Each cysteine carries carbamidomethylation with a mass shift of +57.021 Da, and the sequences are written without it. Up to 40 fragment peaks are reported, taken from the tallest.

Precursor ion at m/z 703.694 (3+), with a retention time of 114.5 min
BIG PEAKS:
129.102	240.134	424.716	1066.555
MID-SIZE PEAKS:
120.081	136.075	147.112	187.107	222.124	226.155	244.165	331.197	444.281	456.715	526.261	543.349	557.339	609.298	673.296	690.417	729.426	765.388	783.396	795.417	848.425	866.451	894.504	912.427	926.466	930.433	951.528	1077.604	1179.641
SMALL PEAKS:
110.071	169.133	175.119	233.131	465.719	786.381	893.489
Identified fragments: y1 = 147.112; y2 = 244.165; y3 = 331.197; y4 = 444.281; y5 = 543.349; y6 = 690.417; y8 = 894.504; y9 = 951.528; y10 = 1066.555; y11 = 1179.641; y18++ = 926.466; b8 = 783.396; b9 = 930.433; b9++ = 465.719; y1-H2O = 129.102; y2-H2O = 226.155; b2-H2O = 240.134; b8-H2O = 765.388; b9-H2O = 912.427; b9-H2O++ = 456.715; PKGDGA internal = 526.261; immonium F = 120.081
Interpretation: EKPKGDGAM(+15.99)IN(+0.98)GGFFVLSPK
Estimated probability: 99%
Not ruled out: none in contention
Molecular formula: C95H149N23O29S; Monoisotopic mass: 2108.0612 Da; Matched intensity: 68%; Measured neutral mass: 2108.060 Da; Residues the ladder does not order: E1-K2, P3-A8, G13-F14

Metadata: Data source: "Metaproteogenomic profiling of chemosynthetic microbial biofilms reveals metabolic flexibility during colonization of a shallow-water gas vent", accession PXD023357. Peptides were generated by digestion with trypsin.